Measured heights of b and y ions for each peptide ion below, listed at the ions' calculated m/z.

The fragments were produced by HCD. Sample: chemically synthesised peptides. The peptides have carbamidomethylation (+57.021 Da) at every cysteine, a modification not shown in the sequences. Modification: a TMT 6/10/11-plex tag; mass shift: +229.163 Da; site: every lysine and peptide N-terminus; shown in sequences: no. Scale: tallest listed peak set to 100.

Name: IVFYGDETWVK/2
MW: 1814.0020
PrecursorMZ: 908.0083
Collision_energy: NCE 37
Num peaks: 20
343.254 100 b1
376.276 75 y1
442.323 75 b2
475.344 36 y2
589.391 43 b3
661.423 22 y3
752.454 14 b4
762.471 15 y4
809.476 5 b5
891.514 17 y5
924.503 22 b6
1006.541 4 y6
1053.545 12 b7
1063.562 16 y7
1154.593 13 b8
1226.625 11 y8
1340.672 4 b9
1373.694 12 y9
1439.741 4 b10
1472.762 9 y10

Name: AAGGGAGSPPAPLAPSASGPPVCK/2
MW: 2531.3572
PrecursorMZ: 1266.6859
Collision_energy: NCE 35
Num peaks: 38
301.207 10 b1
372.244 12 b2
376.276 14 y1
429.266 7 b3
486.287 6 b4
536.306 22 y2
543.309 12 b5
614.346 17 b6
635.375 2 y3
671.367 27 b7
732.428 11 y4
755.418 3 y13(2+)
758.399 100 b8
829.480 51 y5
855.452 4 b9
886.502 34 y6
887.990 46 y16(2+)
952.505 2 b10
973.534 27 y7
995.535 16 y19(2+)
1023.542 42 b11
1044.571 11 y8
1131.603 7 y9
1228.656 89 y10
1233.679 18 b13
1299.693 25 y11
1304.716 25 b14
1412.777 2 y12
1488.801 2 b16
1509.830 41 y13
1559.838 3 b17
1580.867 6 y14
1646.870 2 b18
1677.920 9 y15
1703.891 3 b19
1774.972 24 y16
1862.004 1 y17
1919.026 1 y18

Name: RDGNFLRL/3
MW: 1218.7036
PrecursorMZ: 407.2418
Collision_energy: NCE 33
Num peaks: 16
132.102 14 y1
193.639 15 b1(2+)
251.153 70 b2(2+)
274.681 5 y4(2+)
279.664 9 b3(2+)
288.203 80 y2
336.685 40 b4(2+)
401.287 66 y3
410.219 100 b5(2+)
466.761 60 b6(2+)
548.355 49 y4
558.320 15 b3
662.398 10 y5
719.420 23 y6
819.431 8 b5
834.447 6 y7

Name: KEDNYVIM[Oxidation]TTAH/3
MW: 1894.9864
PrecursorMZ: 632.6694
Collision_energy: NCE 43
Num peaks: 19
156.077 100 y1
227.114 17 y2
294.218 2 b1(2+)
328.162 4 y3
358.739 4 b2(2+)
416.252 50 b3(2+)
429.209 2 y4
473.274 56 b4(2+)
554.806 93 b5(2+)
587.428 3 b1
604.340 59 b6(2+)
660.882 15 b7(2+)
716.471 1 b2
788.397 2 y7
831.498 6 b3
945.541 8 b4
1108.604 8 b5
1207.672 5 b6
1320.756 1 b7

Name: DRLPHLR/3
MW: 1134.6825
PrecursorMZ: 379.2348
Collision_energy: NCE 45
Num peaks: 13
175.119 100 y1
213.135 9 y3(2+)
251.153 67 b2(2+)
261.661 4 y4(2+)
288.203 34 y2
345.197 43 b1
356.221 4 b4(2+)
396.254 1 y6(2+)
425.262 31 y3
501.298 4 b2
522.315 34 y4
635.399 4 y5
711.435 1 b4

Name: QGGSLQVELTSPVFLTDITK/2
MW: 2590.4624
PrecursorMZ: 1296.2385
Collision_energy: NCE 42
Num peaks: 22
358.229 55 b1
376.276 82 y1
415.250 21 b2
472.272 30 b3
477.323 59 y2
559.304 82 b4
590.407 52 y3
672.388 51 b5
705.434 20 y4
800.446 100 b6
806.482 19 y5
899.515 38 b7
919.566 8 y6
1028.557 51 b8
1066.635 9 y7
1141.641 15 b9
1165.703 2 y8
1242.689 7 b10
1262.756 6 y9
1329.721 4 b11
1349.788 3 y10
1450.835 2 y11

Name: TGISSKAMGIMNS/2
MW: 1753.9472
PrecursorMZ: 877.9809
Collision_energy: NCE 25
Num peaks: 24
220.093 3 y2
331.218 13 b1
351.133 6 y3
388.239 3 b2
501.323 14 b3
516.826 8 b6(2+)
552.345 12 b7(2+)
588.355 5 b4
617.865 31 b8(2+)
646.376 28 b9(2+)
652.279 3 y6
675.387 4 b5
702.918 100 b10(2+)
768.438 80 b11(2+)
825.460 100 b12(2+)
1032.645 6 b6
1080.574 4 y8
1103.682 9 b7
1167.606 3 y9
1234.723 4 b8
1254.638 10 y10
1291.744 4 b9
1404.828 4 b10
1424.744 6 y12

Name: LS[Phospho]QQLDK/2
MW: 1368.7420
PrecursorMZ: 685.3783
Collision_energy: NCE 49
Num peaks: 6
343.254 52 b1
376.276 100 y1
491.303 20 y2
604.387 11 y3
732.445 4 y4
860.504 1 y5

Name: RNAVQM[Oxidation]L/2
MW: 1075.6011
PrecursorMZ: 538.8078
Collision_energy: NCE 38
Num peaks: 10
132.102 9 y1
279.137 12 y2
335.714 16 b4(2+)
399.743 100 b5(2+)
407.196 3 y3
473.261 22 b6(2+)
500.314 3 b2
571.351 9 b3
670.420 24 b4
798.478 21 b5